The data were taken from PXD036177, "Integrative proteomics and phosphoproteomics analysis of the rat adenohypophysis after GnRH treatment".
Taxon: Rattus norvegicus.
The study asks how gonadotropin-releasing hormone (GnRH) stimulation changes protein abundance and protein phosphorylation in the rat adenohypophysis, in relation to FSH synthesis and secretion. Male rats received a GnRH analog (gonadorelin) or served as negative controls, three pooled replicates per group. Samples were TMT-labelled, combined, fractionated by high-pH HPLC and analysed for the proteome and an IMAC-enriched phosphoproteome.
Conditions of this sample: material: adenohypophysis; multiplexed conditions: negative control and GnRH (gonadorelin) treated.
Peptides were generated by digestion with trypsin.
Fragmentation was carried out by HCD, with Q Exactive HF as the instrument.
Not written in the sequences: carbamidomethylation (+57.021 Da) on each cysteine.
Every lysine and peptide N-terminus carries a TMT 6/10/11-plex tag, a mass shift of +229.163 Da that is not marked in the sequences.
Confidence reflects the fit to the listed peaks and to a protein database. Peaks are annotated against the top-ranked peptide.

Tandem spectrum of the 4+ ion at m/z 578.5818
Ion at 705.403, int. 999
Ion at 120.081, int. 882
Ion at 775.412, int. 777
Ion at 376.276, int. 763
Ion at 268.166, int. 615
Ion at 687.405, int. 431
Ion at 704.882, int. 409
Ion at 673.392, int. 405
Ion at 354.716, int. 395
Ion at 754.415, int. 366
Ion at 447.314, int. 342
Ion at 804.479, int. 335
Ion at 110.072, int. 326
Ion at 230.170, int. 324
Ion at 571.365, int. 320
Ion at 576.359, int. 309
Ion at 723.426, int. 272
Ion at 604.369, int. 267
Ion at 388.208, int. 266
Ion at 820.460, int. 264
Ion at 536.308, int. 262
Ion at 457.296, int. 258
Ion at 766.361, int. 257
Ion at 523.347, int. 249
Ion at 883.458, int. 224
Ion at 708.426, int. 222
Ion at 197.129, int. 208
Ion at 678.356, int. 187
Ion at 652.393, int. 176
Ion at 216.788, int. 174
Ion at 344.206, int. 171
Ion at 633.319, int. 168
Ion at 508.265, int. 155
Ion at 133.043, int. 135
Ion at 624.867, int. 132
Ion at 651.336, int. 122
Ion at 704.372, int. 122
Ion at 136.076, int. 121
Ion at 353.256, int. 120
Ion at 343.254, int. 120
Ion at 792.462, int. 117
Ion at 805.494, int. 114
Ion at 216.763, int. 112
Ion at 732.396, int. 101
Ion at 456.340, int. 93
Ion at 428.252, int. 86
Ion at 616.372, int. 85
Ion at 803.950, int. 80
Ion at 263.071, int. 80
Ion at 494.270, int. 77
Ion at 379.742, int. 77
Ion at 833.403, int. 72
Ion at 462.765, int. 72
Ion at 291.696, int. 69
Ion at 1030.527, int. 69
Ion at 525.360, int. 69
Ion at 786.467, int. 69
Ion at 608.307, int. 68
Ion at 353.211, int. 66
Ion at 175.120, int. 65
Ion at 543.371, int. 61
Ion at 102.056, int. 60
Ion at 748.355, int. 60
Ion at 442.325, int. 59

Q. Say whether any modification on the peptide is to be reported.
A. Nope.

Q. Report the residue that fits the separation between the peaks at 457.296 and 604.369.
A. It works out to 147.073, which fits phenylalanine (F) (residue mass 147.068).

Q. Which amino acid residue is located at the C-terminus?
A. K = lysine.

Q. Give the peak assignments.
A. 376.276 is y(1) | 447.314 is y(2) | 576.359 is y(3) | 624.867 is y(7)^2 | 704.882 is y(8)^2 | 754.415 is y(9)^2 | 536.308 is y(10)^3 | 457.296 is b(3) | 604.369 is b(4) | 705.403 is b(5) | 804.479 is b(6) | 803.950 is b(11)^2 | 687.405 is b(5)-18 | 786.467 is b(6)-18 | 732.396 is int(VCKD) | 102.056 is immonium E | 120.081 is immonium F | 133.043 is immonium C(cam) | 230.170 is cleaved tag

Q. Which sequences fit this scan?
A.
1. VGAFTVVCKDAEEAK [confident]

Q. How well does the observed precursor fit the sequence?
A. By calculation the m/z is 578.5788, which means an error of +5.1 ppm.

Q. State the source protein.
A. Aspartate aminotransferase, mitochondrial (Got2, P00507), residues 288 to 302.

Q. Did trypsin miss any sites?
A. 1; cleavage was missed after K9.